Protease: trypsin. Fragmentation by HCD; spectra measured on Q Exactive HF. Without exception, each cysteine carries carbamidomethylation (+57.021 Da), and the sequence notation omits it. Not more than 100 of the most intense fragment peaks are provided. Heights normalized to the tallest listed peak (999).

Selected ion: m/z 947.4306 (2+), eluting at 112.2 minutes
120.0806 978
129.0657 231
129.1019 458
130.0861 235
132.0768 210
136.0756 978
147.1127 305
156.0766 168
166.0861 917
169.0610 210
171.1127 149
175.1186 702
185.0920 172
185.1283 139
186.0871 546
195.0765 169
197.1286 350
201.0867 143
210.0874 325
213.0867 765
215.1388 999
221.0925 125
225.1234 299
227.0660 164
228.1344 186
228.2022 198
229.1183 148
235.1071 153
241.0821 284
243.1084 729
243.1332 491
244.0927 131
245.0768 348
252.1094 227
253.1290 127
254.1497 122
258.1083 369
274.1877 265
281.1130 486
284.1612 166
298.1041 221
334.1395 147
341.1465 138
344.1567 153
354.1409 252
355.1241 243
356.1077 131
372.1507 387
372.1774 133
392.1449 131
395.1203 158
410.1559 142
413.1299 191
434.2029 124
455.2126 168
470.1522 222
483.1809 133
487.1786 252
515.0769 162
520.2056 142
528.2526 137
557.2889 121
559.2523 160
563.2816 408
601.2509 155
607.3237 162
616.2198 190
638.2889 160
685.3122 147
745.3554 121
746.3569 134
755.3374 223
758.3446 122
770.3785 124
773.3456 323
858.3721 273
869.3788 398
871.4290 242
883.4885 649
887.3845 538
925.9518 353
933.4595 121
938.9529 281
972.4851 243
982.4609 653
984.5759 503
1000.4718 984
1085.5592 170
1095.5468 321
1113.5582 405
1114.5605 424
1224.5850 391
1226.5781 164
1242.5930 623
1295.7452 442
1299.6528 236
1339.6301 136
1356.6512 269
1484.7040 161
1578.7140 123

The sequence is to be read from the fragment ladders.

The precursor's neutral mass is 1892.847 Da, given m/z 947.4306 and charge 2+.

Stepping through the y ions from the C-terminus, beginning from water plus a proton (19.018):
y1 166.0861: +147.0683 = F
y2 281.1130: +115.0269 = D
y3 410.1559: +129.0429 = E
End of the y ladder to MH+: 1483.70 = an unresolved gap

b ions in order from the N-terminus, measured from a proton (1.007):
b2 243.1332: +242.1259 = possibly E + L/I, or K + N (order not shown)
b3 372.1774: +129.0442 = E
b ion 773.3456: +401.1682 = an unresolved gap
b ion 887.3845: +114.0389 = N
b ion 1000.4718: +113.0873 = L/I
b ion 1113.5582: +113.0864 = L/I
b ion 1242.5930: +129.0348 = E
b ion 1356.6512: +114.0582 = possibly N, or G + G
b ion 1484.7040: +128.0528 = Q
What is left from the last b ion to MH+ less water: 391.14 = an unresolved gap

These steps get as far as (242.1259 Da)E(401.1682 Da)NLLE(114.0582 Da)QEDF, leaving the gaps open. L is written for L/I.

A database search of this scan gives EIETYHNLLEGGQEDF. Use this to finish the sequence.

- EI: calculated 242.127, observed 242.1259
- TYH: calculated 401.170, observed 401.1682
- GG: calculated 114.043, observed 114.0582
Its calculated mass is 1892.843 Da, and the precursor gives 1892.847.

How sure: almost certain
Fragment assignments: {"215.14": "a2", "1000.47": "b8", "136.08": "immonium Y", "120.08": "immonium F", "166.09": "y1", "243.11": "internal GGQ", "982.46": "b8-18", "1242.59": "b10", "887.38": "b7", "243.13": "b2", "281.11": "y2", "1114.56": "b9+i", "1113.56": "b9", "869.38": "b7-18", "1224.59": "b10-18", "372.15": "internal EGGQ", "773.35": "b6", "1095.55": "b9-18", "225.12": "b2-18", "1356.65": "b12", "755.34": "b6-18", "1085.56": "a9", "455.21": "b4-18", "1484.70": "b13", "410.16": "y3", "520.21": "y4-18", "528.25": "internal YHNL", "1339.63": "b12-17", "372.18": "b3", "244.09": "internal EGG", "392.14": "y3-18", "557.29": "b9(2+)", "745.36": "a6"}